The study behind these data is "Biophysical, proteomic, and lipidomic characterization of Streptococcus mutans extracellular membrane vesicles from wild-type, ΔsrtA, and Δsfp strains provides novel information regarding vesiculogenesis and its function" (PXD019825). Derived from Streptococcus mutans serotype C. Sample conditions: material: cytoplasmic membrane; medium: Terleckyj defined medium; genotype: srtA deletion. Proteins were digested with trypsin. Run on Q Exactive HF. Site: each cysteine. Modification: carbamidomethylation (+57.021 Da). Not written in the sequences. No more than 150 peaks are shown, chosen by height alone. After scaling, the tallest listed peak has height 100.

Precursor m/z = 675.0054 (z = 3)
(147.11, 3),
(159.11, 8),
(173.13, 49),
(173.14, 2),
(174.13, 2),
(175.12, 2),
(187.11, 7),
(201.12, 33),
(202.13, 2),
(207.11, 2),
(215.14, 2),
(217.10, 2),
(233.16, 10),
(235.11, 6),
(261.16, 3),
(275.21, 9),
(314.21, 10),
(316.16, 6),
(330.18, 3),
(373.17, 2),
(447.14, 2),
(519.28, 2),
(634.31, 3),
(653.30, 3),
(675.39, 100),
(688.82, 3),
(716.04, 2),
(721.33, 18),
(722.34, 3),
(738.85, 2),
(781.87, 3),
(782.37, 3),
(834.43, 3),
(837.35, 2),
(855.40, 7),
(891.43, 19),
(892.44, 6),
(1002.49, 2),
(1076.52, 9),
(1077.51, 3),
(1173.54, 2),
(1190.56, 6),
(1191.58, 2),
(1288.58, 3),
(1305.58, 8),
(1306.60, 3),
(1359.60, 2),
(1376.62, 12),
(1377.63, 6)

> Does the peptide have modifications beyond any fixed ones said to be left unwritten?
No, nothing to report.

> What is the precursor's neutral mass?
By the relation M = (m/z − 1.00728) × 3, M is 2021.994 Da.

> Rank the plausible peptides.
SLIFSVADNGQGISDEDKK (confidence 0.99)

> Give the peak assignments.
147.11,y1
173.13,a2
174.13,a2 13C
187.11,y3-NH3 2+
201.12,b2
202.13,b2 13C
207.11,FS-CO internal
217.10,FS-H2O internal
233.16,IF-CO internal
235.11,FS internal
261.16,IF internal
275.21,y2
314.21,b3
373.17,EDK internal
519.28,y4
634.31,y5
653.30,y12 2+
688.82,y13 2+
721.33,y6
722.34,y6 13C
781.87,y15 2+
782.37,y15 2+ 13C
834.43,y7
855.40,y16 2+
891.43,y8
1002.49,y9-NH3
1076.52,y10
1173.54,y11-NH3
1190.56,y11
1191.58,y11 13C
1288.58,y12-NH3
1305.58,y12
1306.60,y12 13C
1359.60,y13-NH3
1376.62,y13
1377.63,y13 13C

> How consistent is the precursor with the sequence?
m/z (calc) = 675.0041; error = +1.9 ppm.

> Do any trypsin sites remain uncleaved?
Yes; the enzyme missed 1, after K18.

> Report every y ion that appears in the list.
y1, y2, y4, y5, y6, y7, y8, y10, y11, y12, y13, y15 and y16.